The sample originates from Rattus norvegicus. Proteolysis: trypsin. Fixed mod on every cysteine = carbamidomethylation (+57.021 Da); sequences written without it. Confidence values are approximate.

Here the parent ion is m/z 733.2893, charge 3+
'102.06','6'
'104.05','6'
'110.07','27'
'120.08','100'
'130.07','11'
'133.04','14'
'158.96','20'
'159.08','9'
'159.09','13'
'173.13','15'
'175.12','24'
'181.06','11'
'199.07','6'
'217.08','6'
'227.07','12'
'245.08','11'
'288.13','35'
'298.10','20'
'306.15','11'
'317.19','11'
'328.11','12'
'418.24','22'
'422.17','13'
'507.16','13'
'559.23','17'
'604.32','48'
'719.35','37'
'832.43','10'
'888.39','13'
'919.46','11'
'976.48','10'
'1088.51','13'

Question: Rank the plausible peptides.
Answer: EDTMCHCQCGSIDWTAAR
Estimated confidence: 99%
Could also be: none found

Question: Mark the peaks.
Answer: y1 175.12; y3 317.19; y4 418.24; y5 604.32; y6 719.35; y7 832.43; y8 919.46; y9 976.48; b2 245.08; b2-H2O 227.07; b3-H2O 328.11; a1 102.06; a2 217.08; internal WT 288.13; internal CH 298.10; imm(M) 104.05; imm(H) 110.07; imm(C(cam)) 133.04; imm(W) 159.09

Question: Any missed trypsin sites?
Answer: None present.

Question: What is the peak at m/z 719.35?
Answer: The signal at m/z 719.35 corresponds to y6, namely the last 6 residues (DWTAAR), charge 1+.